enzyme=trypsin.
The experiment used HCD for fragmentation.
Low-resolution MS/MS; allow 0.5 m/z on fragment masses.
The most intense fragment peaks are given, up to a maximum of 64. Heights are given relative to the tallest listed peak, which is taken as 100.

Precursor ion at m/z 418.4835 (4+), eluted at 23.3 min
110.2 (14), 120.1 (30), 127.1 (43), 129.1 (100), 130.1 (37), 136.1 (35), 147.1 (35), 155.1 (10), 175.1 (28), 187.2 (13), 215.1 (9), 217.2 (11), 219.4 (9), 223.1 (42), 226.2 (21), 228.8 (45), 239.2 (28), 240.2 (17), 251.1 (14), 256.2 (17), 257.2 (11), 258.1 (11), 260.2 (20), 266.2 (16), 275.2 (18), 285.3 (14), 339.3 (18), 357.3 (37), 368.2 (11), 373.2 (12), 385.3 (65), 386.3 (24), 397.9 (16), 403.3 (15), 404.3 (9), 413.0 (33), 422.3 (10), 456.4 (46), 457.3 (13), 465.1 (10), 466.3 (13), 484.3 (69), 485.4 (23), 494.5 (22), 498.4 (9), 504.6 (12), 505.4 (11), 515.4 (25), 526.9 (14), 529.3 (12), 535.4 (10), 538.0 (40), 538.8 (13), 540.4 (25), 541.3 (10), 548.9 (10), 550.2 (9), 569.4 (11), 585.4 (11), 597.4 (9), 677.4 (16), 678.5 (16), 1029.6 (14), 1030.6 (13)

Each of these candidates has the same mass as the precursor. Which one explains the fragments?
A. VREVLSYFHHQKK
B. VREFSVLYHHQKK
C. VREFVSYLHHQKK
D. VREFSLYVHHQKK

A, i.e. VREVLSYFHHQKK. The b and y ion matches total 15 for A, 12 for B, 11 for C and 12 for D.

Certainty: 99%
Identified fragments: immonium H 110.2, immonium F 120.1, immonium Y 136.1, y1 147.1, b2-NH3 239.2, b2 256.2, y2 275.2, y5++ 339.3, a3 357.3, b3-NH3 368.2, b3 385.3, y3 403.3, y6++ 413.0, a4 456.4, b4-H2O or b11+++ 466.3, b4 484.3, b4 isotope 485.4, y7++ 494.5, y8++ 538.0, y4 540.4, y4 isotope 541.3, a5 569.4, b5 597.4, y5 677.4